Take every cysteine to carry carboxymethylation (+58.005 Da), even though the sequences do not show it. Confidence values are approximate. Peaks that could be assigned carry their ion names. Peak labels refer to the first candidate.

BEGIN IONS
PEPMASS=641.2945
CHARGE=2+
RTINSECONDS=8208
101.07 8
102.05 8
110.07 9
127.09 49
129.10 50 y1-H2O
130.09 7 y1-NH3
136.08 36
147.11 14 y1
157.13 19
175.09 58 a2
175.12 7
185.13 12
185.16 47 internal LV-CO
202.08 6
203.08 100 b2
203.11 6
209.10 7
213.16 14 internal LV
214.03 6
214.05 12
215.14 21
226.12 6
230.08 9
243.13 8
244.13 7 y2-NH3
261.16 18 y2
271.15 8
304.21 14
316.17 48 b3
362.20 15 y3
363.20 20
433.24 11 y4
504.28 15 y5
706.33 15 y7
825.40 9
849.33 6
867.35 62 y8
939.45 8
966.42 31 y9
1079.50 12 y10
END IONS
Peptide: AMLVCSDAATNK - 0.99
Mass error: +0.3 ppm; Backbone bonds with an ion: 9 of 11; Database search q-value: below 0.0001; Taxon: Callithrix jacchus; Precursor neutral mass: 1280.574 Da

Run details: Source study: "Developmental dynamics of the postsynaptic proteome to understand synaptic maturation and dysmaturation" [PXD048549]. Species in the dataset: Callithrix jacchus and Mus musculus. Sample details: health: normal; time: adult; extract: postsynaptic density fraction. Peptides were produced with trypsin as the protease. Instrument: Q Exactive HF-X; fragmentation: HCD.